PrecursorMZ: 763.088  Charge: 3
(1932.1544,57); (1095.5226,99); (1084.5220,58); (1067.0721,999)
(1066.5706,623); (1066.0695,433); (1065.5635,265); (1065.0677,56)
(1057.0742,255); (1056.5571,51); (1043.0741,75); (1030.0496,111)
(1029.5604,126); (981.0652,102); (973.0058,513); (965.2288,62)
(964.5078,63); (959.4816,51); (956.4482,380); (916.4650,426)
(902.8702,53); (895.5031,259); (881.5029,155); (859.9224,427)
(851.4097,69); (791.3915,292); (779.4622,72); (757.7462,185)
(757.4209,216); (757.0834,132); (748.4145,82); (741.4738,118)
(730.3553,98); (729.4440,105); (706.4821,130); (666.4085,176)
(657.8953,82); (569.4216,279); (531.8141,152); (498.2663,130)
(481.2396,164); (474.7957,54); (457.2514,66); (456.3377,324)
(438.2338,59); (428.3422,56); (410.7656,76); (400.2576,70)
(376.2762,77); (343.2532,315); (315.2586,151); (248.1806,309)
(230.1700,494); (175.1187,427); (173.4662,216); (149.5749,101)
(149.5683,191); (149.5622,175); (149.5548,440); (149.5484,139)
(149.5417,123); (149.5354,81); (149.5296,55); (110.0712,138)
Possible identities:
* [TMT6plex]-IIIHGGAGNIRPETMPPER (prob. 99%)
Theoretical neutral mass: 2286.2470 Da | Matched intensity: 52% | Bond coverage: 11 of 18 | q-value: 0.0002 | Taxon: Chaetomium thermophilum | Neutral mass: 2286.242 Da | Order not shown by the fragments: A7-G8, I10-R11, P12-E13, T14-M15, P16-E18
Fragment ions:
(1932.1544,57) <?>; (1095.5226,99) <y9-NH3>; (1084.5220,58) <?>; (1067.0721,999) <?>
(1066.5706,623) <?>; (1066.0695,433) <?>; (1065.5635,265) <?>; (1065.0677,56) <?>
(1057.0742,255) <b18²⁺>; (1056.5571,51) <?>; (1043.0741,75) <?>; (1030.0496,111) <?>
(1029.5604,126) <?>; (981.0652,102) <?>; (973.0058,513) <y18²⁺>; (965.2288,62) <?>
(964.5078,63) <?>; (959.4816,51) <?>; (956.4482,380) <y8>; (916.4650,426) <y17²⁺>
(902.8702,53) <?>; (895.5031,259) <b15²⁺>; (881.5029,155) <?>; (859.9224,427) <y16²⁺>
(851.4097,69) <y16-NH3²⁺>; (791.3915,292) <y15²⁺>; (779.4622,72) <b13²⁺>; (757.7462,185) <?>
(757.4209,216) <p-NH3³⁺>; (757.0834,132) <p-H2O³⁺>; (748.4145,82) <?>; (741.4738,118) <?>
(730.3553,98) <y6>; (729.4440,105) <?>; (706.4821,130) <b4>; (666.4085,176) <b11²⁺>
(657.8953,82) <b11-NH3²⁺>; (569.4216,279) <b3>; (531.8141,152) <b9²⁺>; (498.2663,130) <y4>
(481.2396,164) <y4-NH3>; (474.7957,54) <b8²⁺>; (457.2514,66) <?>; (456.3377,324) <b2>
(438.2338,59) <?>; (428.3422,56) <a2>; (410.7656,76) <b6²⁺>; (400.2576,70) <?>
(376.2762,77) <?>; (343.2532,315) <b1>; (315.2586,151) <a1>; (248.1806,309) <?>
(230.1700,494) <tag ion>; (175.1187,427) <y1>; (173.4662,216) <?>; (149.5749,101) <?>
(149.5683,191) <?>; (149.5622,175) <?>; (149.5548,440) <?>; (149.5484,139) <?>
(149.5417,123) <?>; (149.5354,81) <?>; (149.5296,55) <?>; (110.0712,138) <immonium H>

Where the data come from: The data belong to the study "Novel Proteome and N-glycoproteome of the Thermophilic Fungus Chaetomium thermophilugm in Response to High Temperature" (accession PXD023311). Sampled organism(s): Thermochaetoides thermophila. Sample details: strain: CGMCC 3.17990; material: mycelium; medium: CCM medium; time: 3 days growth; temperature: 30, 50 and 55 °C mixed in one TMT set; fraction: 15. Enzyme used for proteolysis: trypsin. Instrument = Q Exactive Plus; fragmentation = HCD.